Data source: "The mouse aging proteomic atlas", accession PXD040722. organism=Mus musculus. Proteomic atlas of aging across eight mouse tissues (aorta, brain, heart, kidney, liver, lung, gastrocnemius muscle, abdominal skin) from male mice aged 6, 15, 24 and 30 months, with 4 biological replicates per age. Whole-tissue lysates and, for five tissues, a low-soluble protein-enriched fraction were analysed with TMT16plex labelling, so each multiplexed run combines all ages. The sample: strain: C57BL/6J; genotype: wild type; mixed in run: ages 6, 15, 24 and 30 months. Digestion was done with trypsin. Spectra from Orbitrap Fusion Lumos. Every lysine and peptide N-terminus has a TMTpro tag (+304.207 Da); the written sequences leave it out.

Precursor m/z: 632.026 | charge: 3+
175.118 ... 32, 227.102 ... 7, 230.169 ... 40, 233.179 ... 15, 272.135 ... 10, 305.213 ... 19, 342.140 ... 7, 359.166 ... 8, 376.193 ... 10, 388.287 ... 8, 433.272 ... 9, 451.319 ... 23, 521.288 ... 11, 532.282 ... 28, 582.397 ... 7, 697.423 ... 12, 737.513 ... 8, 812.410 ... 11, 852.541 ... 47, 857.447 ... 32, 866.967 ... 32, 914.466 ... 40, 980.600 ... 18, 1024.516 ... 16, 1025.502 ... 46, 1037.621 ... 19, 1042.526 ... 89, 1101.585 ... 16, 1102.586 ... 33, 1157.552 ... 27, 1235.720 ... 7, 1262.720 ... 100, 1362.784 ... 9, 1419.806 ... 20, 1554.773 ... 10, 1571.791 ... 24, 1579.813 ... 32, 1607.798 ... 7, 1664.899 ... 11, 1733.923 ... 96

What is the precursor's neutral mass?
1893.056 Da [(m/z − 1.00728) × 3].

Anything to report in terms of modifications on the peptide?
No modification to report.

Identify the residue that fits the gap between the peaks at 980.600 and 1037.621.
The gap is 57.021, which matches glycine (G), residue mass 57.021.

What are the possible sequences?
1. KDQGPEVGVSNR	0.99

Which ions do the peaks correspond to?
y10 (1042.526); b2 (852.541); y10-NH3 (1025.502); y9 (914.466); y1 (175.118); y8 (857.447); y5 (532.282); y11 (1157.552); b8 (1419.806); tag ion (305.213); b4 (1037.621); b3 (980.600); y10-H2O (1024.516); y2-NH3 (272.135); y3 (376.193); b7 (1362.784); y3-NH3 (359.166); b1 (737.513); int PE (227.102)